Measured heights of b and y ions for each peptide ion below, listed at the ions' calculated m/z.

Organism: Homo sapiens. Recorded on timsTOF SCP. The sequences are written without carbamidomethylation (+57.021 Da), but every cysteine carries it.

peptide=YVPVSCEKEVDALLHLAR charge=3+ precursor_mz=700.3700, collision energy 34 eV
246.156 75 y2
248.653 83 y4^2
263.139 66 b2
359.240 53 y3
360.192 66 b3
397.256 69 y7^2
496.299 100 y4
504.303 50 y9^2
546.755 88 b9^2
596.289 24 b10^2
609.383 71 y5
632.872 94 y11^2
697.394 46 y12^2
706.323 44 b6
722.467 58 y6
777.409 76 y13^2
793.504 38 y7
802.405 29 b14^2
820.925 78 y14^2
870.459 70 y15^2
870.935 43 b15^2
908.531 81 y8
918.985 67 y16^2
927.477 59 b16^2
1007.600 10 y9
1136.642 44 y10
1264.737 49 y11

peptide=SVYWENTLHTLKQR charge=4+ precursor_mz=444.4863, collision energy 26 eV
303.178 35 y2
431.272 59 y3
448.277 100 y7^2
544.357 25 y4
555.823 50 y9^2
620.344 22 y10^2
645.404 38 y5
713.383 53 y11^2
782.463 31 y6

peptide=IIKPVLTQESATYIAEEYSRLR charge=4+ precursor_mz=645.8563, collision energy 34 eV
347.703 43 y5^2
383.265 57 b7^2
412.225 52 y6^2
476.746 43 y7^2
512.265 56 y8^2
531.336 33 y4
551.392 11 b5
568.807 80 y9^2
650.338 100 y10^2
664.476 30 b6
694.399 22 y5
700.862 50 y11^2
736.381 43 y12^2
765.523 34 b7
779.897 63 y13^2
823.442 32 y6
844.418 34 y14^2
944.009 53 b17^2
1015.513 47 y17^2
1136.606 13 y9

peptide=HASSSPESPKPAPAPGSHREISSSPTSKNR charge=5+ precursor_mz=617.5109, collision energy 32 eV
284.130 72 b6^2
296.135 33 b3
348.651 39 b7^2
470.199 47 b5
504.289 61 y4
603.310 100 y11^2
605.337 65 y5
672.831 39 b14^2
696.295 7 b7
702.389 6 y6
783.327 36 b8
789.421 31 y7
793.406 42 y14^2
870.443 22 y16^2
954.488 30 y18^2
990.006 47 y19^2
1038.533 31 y20^2